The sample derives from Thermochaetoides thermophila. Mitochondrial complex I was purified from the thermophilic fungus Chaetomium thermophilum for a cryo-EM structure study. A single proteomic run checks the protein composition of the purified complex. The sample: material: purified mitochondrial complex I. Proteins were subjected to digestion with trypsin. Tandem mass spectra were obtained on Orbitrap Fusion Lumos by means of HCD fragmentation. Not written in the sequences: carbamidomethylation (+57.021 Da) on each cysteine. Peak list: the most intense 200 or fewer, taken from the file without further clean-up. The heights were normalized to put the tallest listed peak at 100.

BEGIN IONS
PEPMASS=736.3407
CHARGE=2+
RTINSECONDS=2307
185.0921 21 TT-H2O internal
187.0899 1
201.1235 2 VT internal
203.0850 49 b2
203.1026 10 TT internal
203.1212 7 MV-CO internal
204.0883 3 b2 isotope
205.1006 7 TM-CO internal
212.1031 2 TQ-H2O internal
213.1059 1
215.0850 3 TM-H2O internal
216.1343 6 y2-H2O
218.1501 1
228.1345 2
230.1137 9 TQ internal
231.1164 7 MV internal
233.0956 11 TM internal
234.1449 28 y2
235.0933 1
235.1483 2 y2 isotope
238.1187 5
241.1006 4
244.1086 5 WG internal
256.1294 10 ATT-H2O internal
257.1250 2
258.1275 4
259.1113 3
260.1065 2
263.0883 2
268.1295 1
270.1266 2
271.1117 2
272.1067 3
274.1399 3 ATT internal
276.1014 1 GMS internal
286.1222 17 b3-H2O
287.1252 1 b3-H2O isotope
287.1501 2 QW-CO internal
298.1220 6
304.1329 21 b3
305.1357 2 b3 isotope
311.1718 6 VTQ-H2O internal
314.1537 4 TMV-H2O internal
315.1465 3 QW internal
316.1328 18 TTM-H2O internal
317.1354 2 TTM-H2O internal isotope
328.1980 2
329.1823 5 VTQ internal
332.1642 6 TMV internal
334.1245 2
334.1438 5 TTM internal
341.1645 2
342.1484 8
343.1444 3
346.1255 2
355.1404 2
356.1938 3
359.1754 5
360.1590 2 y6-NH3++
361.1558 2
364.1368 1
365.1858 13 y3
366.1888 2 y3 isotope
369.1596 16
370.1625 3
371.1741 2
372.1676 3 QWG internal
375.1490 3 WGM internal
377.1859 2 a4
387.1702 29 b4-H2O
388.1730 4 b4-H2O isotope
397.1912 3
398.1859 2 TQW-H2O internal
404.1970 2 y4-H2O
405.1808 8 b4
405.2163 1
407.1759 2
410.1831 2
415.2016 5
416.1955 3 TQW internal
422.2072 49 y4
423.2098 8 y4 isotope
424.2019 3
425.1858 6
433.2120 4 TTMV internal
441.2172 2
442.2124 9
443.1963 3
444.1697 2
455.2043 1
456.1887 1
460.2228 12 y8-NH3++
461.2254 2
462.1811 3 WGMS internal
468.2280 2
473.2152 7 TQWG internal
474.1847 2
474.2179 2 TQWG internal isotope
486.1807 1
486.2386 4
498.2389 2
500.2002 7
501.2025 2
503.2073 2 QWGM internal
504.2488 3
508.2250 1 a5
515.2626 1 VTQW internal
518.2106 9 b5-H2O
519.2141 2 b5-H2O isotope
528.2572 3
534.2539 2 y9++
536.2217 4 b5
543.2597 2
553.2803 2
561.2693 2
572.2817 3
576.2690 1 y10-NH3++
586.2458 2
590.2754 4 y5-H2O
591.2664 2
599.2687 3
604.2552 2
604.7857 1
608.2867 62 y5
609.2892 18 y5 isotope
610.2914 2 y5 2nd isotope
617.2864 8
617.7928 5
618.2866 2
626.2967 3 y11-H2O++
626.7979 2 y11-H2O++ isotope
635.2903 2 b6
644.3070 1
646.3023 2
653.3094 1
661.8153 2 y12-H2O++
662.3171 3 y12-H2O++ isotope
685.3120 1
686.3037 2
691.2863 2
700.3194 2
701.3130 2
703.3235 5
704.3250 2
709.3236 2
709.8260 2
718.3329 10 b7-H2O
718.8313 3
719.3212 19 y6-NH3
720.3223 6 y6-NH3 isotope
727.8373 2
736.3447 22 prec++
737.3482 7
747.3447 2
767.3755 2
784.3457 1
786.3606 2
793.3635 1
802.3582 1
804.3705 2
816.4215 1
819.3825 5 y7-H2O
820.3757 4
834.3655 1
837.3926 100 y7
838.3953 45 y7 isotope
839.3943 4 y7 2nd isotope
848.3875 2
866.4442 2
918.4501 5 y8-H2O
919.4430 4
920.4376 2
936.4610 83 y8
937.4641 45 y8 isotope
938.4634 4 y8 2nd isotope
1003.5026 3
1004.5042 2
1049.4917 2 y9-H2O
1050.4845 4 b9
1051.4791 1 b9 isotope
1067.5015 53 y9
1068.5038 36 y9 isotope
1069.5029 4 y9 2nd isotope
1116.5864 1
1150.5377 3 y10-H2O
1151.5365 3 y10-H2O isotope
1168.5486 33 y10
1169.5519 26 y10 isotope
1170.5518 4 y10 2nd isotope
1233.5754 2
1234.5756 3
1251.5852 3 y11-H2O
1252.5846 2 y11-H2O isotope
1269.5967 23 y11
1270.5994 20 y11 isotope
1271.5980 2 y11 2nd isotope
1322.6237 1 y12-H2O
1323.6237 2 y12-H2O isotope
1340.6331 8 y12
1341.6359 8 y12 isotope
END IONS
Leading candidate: MATTMVTQWGMSK
Certainty: firm, 99%
Runners-up: none
Modifications: none | Calculated mass: 1470.6669 Da | Error: -0.1 ppm | Backbone bonds with an ion: 10 of 12 | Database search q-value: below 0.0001 | Source protein: Mitochondrial respiratory chain complexes assembly protein rca1-like protein (CTHT_0029080, G0S820) | Position in protein: 808-820 | Neutral mass: 1470.667 Da | Stretches of unproven order: T7-Q8, S12-K13